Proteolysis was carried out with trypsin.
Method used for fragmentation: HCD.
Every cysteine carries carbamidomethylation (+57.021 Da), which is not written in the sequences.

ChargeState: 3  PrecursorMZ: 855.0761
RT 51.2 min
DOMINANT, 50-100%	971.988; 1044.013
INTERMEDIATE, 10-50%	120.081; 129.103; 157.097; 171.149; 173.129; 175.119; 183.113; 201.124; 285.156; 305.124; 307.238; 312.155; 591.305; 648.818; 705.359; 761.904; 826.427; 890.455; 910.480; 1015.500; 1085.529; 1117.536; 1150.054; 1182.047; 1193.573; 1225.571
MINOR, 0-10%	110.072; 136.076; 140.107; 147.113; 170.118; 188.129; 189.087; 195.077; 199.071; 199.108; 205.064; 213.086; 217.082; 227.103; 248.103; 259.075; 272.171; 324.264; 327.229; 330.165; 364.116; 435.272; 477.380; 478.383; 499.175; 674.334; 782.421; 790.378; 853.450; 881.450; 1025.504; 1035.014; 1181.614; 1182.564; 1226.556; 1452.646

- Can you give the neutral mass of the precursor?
  2562.206 Da [(m/z − 1.00728) × 3].

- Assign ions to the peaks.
  175.119 y1 +R; 435.272 y3 +FL; 782.421 y6 +FAE; 853.450 y7 +A; 910.480 y8 +G; 1025.504 y9 +D; 1181.614 y10 +R; 591.305 y10^2; 648.818 y11^2 +D; 705.359 y12^2 +L; 761.904 y13^2 +L; 826.427 y14^2 +E; 890.455 y15^2 +Q; 971.988 y16^2 +Y; 1015.500 y17^2 +S; 1044.013 y18^2 +G; 1117.536 y19^2 +M(ox); 1182.047 y20^2 +E; 1225.571 y21^2 +S; 201.124 b2 +IS; 330.165 b3 +E; 881.450 y15-H2O^2; 1035.014 y18-H2O^2; 1085.529 y19-CH4SO^2; 1150.054 y20-CH4SO^2; 1193.573 y21-CH4SO^2; 183.113 b2-H2O; 312.155 b3-H2O; 173.129 a2; 189.087 int(SE-CO); 199.071 int(SE-H2O); 205.064 int(M(ox)G); 217.082 int(SE); 364.116 int(SEM(ox)); 120.081 immonium F; 136.076 immonium Y

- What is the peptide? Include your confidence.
  ISEM(ox)GSYQELLDRDGAFAEFLR, probability 99%

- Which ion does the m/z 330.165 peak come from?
  m/z 330.165 = b3; the first 3 residues (ISE), charge 1+.

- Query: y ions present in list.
  y1, y3, y6, y7, y8, y9, y10, y11, y12, y13, y14, y15, y16, y17, y18, y19, y20 and y21.

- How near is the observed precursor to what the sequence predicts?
  Calculated m/z: 855.0760; error: +0.2 ppm.